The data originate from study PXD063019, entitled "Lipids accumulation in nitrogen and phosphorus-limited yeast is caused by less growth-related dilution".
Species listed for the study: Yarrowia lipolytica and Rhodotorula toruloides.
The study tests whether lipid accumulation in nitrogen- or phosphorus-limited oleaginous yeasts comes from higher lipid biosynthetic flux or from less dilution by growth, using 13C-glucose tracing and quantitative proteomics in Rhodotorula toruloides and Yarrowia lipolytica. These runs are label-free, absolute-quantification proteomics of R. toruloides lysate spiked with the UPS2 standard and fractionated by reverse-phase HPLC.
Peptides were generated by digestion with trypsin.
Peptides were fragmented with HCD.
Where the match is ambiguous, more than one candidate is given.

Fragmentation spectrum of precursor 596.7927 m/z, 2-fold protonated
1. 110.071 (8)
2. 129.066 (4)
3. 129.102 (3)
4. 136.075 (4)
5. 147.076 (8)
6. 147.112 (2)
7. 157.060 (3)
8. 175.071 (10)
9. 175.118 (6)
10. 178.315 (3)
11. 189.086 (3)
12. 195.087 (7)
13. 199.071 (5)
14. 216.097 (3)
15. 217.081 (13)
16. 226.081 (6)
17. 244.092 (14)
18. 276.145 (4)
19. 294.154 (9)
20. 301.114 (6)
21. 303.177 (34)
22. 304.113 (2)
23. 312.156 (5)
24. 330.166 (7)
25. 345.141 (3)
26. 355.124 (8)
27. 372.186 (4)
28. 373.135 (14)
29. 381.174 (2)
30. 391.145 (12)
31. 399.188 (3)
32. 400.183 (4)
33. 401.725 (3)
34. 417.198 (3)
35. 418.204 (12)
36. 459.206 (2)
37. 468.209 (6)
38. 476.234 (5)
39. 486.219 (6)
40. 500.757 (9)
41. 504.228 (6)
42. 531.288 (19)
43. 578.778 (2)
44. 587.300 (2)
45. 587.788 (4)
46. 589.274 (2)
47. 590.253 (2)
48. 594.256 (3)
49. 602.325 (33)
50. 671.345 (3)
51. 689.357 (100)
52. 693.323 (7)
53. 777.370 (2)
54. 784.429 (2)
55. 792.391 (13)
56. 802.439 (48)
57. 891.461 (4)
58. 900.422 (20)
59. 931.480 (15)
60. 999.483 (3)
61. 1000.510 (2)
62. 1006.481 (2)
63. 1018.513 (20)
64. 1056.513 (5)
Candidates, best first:
1) SSSELSALDQR [high, 99%]
Chemical formula: C47H81N15O21 | Monoisotopic mass: 1191.5731 Da | Precursor mass error: -1.9 ppm | Backbone bonds with an ion: 9 of 10 | Precursor neutral mass: 1191.571 Da | Specificity: one end was not made by the enzyme
Peak assignments:
  689.357 y6
  802.439 y7
  303.177 y2
  602.325 y5
  1018.513 y9
  531.288 y4
  931.480 y8
  373.135 b4-H2O
  244.092 b3-H2O
  217.081 int SE
  418.204 y3
  391.145 b4
  175.071 b2
  500.757 y9-H2O^2
  147.076 a2
  330.166 int SEL
  175.118 y1
  486.219 b5-H2O
  504.228 b5
  476.234 a5
  199.071 int SE-H2O
  312.156 int SEL-H2O
  587.788 precursor-H2O^2
  189.086 int SE-CO
  157.060 b2-H2O
  671.345 y6-H2O
  417.198 int SSEL
  401.725 y7^2
  304.113 int SSE
  1000.510 y9-H2O
  784.429 y7-H2O